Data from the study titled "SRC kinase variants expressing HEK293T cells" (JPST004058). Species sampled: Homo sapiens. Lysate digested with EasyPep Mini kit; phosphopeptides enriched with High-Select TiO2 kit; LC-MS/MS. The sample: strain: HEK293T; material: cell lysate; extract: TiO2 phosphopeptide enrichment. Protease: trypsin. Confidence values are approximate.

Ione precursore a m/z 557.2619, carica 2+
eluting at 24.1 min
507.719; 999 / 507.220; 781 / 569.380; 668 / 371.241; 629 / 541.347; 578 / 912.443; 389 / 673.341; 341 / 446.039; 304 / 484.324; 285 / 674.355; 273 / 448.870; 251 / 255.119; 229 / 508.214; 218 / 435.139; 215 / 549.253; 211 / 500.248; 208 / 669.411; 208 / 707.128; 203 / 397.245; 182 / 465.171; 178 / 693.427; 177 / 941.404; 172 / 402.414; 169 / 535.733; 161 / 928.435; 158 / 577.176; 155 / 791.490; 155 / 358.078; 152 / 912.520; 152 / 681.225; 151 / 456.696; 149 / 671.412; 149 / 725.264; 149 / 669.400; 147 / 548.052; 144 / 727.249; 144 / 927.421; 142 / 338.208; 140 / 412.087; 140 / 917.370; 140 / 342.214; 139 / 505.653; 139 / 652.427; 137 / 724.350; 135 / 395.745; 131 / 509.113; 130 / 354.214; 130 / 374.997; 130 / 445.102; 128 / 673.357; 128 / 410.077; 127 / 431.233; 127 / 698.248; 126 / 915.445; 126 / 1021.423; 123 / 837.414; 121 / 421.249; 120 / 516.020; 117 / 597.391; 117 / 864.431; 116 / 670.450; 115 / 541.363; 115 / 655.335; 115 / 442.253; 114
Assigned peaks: 371.241 y3; 484.324 y4; 541.347 y5; 669.400 y6; 354.214 y3-NH3; 725.264 b6-H2O
First choice: S[+79.9663]NYQGLPVR (prob. 55%); or SNY[+79.9663]QGLPVR (prob. 30%)
The peaks do not settle the modification site.
From protein: SRSF protein kinase 2 (SRPK2, P78362); Residues: 180-188; Species: Homo sapiens; Precursor neutral mass: 1112.509 Da